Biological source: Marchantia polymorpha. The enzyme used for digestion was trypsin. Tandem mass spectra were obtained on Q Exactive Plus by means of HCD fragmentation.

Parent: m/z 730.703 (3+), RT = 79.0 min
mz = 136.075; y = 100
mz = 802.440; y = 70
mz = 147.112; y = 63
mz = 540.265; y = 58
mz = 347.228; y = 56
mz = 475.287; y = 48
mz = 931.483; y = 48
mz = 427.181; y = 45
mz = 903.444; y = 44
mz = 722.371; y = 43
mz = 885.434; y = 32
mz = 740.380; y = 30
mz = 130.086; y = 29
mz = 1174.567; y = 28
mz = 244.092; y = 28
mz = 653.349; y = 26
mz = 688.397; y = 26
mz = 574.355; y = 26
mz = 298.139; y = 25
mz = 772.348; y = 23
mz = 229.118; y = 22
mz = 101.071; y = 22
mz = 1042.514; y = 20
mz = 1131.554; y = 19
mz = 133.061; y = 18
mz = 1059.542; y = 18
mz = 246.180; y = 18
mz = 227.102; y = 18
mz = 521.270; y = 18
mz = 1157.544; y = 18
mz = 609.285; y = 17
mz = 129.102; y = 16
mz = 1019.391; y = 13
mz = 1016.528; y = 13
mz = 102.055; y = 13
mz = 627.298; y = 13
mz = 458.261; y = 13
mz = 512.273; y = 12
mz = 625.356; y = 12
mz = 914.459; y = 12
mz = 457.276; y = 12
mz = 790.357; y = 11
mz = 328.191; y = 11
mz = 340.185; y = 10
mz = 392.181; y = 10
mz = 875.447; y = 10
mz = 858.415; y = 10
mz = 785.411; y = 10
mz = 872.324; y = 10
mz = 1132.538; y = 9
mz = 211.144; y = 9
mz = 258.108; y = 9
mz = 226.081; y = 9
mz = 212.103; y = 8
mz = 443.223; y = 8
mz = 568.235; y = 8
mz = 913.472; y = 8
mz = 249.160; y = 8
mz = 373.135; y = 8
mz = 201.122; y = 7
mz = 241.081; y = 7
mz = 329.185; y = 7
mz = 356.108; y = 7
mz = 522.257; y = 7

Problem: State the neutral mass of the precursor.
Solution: 2189.087 Da, where the mass equals 3 times (m/z − 1.00728).

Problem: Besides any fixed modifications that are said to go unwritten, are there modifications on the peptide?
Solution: Nope.

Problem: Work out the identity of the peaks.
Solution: y(1) (147.112), y(2) (246.180), y(3) (347.228), y(4) (475.287), y(5) (574.355), y(6) (688.397), y(7) (802.440), y(8) (931.483), y(9) (1059.542), y(10) (1174.567), b(2) (211.144), b(3) (340.185), b(5) (540.265), b(6) (653.349), b(7) (740.380), b(8) (903.444), b(9) (1016.528), b(10) (1131.554), y(1)-H2O (129.102), y(1)-NH3 (130.086), y(4)-H2O (457.276), y(4)-NH3 (458.261), y(7)-NH3 (785.411), y(8)-H2O (913.472), y(8)-NH3 (914.459), y(9)-NH3 (1042.514), y(9)-H2O 2+ (521.270), y(10)-NH3 (1157.544), b(5)-H2O (522.257), b(7)-H2O (722.371), b(8)-H2O (885.434), a(5) (512.273), a(6) (625.356), a(8) (875.447), int LS (201.122), int PE (227.102), int LD (229.118), int DQ (244.092), int QE (258.108), int PEA (298.139), int DQE (373.135), int YLD (392.181), int PEAE (427.181), int NVQT (443.223), int PEAELS (627.298), Q immonium (101.071), E immonium (102.055), Y immonium (136.075)

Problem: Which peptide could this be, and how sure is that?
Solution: LPEAELSYLDQENNVQTVK
Posterior probability: 0.99